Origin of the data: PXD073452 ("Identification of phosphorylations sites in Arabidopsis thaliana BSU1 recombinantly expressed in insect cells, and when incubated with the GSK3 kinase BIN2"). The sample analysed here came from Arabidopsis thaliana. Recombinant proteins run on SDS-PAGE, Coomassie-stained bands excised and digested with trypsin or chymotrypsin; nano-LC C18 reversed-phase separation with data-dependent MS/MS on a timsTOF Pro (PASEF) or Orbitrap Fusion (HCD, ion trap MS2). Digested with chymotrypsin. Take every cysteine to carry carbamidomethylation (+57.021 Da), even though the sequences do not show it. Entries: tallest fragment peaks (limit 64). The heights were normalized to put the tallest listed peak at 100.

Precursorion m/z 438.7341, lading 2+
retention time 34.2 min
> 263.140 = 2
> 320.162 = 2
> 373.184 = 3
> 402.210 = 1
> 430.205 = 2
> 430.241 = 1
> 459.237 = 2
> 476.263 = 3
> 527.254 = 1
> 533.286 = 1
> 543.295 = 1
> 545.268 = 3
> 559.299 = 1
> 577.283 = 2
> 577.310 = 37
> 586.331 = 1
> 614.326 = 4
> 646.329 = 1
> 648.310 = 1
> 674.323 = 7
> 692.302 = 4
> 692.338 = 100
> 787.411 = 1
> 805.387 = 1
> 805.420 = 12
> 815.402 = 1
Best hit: ALDTRGPF
Match probability: 0.99
Mods: none | Formula: C39H61N11O12 | Calculated monoisotopic mass: 875.4501 Da | Precursor mass error: +4.0 ppm | Bonds covered: 6 of 7
Fragment assignments:
263.140,y2
320.162,y3
373.184,internal-DTR
430.205,internal-DTRG
459.237,y4-NH3
476.263,y4
559.299,y5-H2O
577.310,y5
586.331,a6
614.326,b6
674.323,y6-H2O
692.338,y6
787.411,y7-H2O
805.420,y7